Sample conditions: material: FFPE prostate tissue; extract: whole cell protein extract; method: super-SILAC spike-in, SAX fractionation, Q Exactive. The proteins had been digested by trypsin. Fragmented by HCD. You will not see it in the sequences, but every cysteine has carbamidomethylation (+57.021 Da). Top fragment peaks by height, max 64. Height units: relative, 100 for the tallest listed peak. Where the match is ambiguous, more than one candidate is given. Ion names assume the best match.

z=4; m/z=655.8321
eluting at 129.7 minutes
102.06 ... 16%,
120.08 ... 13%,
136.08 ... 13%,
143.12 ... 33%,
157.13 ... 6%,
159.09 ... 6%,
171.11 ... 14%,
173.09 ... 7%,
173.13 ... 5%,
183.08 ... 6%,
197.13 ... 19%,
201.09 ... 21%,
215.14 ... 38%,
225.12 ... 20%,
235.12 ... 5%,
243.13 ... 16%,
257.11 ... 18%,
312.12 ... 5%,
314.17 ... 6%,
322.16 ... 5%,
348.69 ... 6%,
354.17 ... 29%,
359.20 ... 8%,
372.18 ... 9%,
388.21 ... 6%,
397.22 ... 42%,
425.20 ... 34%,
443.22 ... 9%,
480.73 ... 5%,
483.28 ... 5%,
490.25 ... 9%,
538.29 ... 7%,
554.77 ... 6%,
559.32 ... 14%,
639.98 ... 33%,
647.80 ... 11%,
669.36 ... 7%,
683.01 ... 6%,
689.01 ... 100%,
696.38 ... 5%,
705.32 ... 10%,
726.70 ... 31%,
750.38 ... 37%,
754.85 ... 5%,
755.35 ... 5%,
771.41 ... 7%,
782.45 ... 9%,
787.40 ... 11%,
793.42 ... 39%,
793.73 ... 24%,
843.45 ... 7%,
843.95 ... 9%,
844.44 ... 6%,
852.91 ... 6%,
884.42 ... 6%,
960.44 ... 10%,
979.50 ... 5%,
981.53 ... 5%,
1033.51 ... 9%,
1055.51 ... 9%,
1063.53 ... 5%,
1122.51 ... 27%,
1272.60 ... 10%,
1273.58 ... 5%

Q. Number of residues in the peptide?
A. Its length is 24 residues.

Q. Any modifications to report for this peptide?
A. Negative.

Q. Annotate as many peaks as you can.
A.
  359.20 y3
  559.32 y5
  696.38 y6
  348.69 y6^2
  793.42 y7
  397.22 y7^2
  979.50 y9
  490.25 y9^2
  554.77 y10^2
  647.80 y12^2
  705.32 y13^2
  754.85 y14^2
  852.91 y16^2
  639.98 y18^3
  689.01 y19^3
  726.70 y20^3
  750.38 y21^3
  243.13 b2
  372.18 b3
  443.22 b4
  388.21 y7-18^2
  225.12 b2-18
  354.17 b3-18
  425.20 b4-18
  538.29 b5-18
  102.06 a1
  215.14 a2
  173.09 internal-EA-28
  183.08 internal-EA-18
  197.13 internal-PV
  201.09 internal-EA
  235.12 internal-PH
  314.17 internal-LEA
  120.08 immonium F

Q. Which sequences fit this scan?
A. ELEAIFGRPVVDGEEGEPHSISPR
Confidence: very high